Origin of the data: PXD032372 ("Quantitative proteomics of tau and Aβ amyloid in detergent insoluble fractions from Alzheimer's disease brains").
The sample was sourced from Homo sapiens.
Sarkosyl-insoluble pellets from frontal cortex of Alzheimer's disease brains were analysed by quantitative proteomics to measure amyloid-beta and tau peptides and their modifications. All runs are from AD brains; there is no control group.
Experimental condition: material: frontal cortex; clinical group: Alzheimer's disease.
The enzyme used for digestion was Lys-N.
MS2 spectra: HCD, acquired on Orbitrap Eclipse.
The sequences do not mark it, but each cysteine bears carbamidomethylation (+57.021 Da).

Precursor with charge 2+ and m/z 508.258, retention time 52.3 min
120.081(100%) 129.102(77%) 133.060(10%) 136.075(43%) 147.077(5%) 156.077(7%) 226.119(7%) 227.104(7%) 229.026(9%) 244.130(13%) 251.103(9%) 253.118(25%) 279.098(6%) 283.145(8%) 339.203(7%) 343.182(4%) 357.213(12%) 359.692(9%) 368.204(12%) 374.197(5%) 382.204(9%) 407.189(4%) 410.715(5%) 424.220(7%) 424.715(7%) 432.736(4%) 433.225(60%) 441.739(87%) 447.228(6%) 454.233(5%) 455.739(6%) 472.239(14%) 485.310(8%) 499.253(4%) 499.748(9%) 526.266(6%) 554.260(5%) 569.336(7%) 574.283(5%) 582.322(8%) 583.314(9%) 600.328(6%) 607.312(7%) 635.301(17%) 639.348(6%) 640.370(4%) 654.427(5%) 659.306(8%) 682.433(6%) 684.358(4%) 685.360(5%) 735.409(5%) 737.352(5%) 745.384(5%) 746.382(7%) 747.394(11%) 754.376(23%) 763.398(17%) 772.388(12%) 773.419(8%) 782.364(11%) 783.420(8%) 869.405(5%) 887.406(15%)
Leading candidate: KDLKDYFS
P(correct): 99%
Calculated monoisotopic mass: 1014.5022 Da
Bond coverage: 7 of 7
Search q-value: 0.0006
Protein match: Heterogeneous nuclear ribonucleoprotein D0 (HNRNPD, Q14103)
Residues: 111-118
Precursor neutral mass: 1014.501 Da
Peak assignments:
120.081  immonium F
136.075  immonium Y
226.119  b2-H2O
227.104  b2-NH3
244.130  b2
251.103  int(DY-CO)
253.118  y2
279.098  int(DY)
339.203  b3-H2O
357.213  b3
382.204  b6++
447.228  b7-NH3++
455.739  b7++
472.239  int(DLKD)
485.310  b4
499.253  precursor-H2O++
499.748  precursor-NH3++
554.260  int(KDYF)
582.322  b5-H2O
583.314  b5-NH3
600.328  b5
659.306  y5
735.409  a6
745.384  b6-H2O
746.382  b6-NH3
754.376  y6-H2O
763.398  b6
772.388  y6
869.405  y7-H2O
887.406  y7